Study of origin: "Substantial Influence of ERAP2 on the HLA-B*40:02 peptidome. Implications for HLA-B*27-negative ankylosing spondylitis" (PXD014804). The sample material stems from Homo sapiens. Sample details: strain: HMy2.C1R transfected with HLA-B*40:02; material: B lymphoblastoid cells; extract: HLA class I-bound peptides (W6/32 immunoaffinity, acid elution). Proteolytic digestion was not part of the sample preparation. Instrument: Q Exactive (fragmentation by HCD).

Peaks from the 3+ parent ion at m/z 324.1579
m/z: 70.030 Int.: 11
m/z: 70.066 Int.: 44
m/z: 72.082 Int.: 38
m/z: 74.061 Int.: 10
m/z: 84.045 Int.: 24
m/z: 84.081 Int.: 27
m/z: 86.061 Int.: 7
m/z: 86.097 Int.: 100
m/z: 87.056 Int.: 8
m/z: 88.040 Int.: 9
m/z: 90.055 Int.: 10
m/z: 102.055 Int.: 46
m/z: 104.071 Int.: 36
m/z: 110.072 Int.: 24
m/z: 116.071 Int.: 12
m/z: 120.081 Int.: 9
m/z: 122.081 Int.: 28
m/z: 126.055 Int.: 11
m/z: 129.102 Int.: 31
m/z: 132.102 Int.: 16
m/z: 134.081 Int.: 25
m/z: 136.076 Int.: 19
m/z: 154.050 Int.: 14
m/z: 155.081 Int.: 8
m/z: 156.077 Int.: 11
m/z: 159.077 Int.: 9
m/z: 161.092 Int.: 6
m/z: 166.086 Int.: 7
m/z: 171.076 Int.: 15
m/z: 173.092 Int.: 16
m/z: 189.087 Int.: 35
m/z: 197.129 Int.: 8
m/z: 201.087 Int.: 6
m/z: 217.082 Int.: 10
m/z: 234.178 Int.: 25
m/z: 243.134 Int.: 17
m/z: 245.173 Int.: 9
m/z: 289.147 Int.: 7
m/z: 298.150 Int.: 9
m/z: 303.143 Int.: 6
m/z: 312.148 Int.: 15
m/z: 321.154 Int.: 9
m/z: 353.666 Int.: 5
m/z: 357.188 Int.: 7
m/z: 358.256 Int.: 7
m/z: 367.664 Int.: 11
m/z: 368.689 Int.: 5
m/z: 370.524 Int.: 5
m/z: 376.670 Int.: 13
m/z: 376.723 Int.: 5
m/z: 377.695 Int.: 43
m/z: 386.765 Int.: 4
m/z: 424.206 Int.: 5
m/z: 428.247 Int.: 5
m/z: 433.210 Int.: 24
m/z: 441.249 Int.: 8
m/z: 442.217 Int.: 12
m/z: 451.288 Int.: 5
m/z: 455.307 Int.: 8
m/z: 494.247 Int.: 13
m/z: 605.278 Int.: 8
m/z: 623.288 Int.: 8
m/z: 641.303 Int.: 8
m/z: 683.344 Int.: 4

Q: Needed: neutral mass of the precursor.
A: 969.452 Da = 3 × (m/z − 1.00728).

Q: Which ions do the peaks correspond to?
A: 132.102 = y1 +L | 683.344 = y5 | 377.695 = y6²⁺ +A | 442.217 = y7²⁺ +E | 217.082 = b2 +SE | 243.134 = y2-H2O | 368.689 = y6-H2O²⁺ | 433.210 = y7-H2O²⁺ | 189.087 = a2 | 357.188 = int. AER | 494.247 = int. AERH | 84.045 = immonium E-H2O | 86.097 = immonium L/I | 102.055 = immonium E | 110.072 = immonium H

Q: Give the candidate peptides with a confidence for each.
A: SEAERHEL, near certain, 99%

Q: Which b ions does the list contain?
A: b2.

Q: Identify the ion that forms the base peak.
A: m/z 86.097: immonium L/I, the immonium ion of leucine or isoleucine.

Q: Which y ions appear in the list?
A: y1, y5, y6 and y7.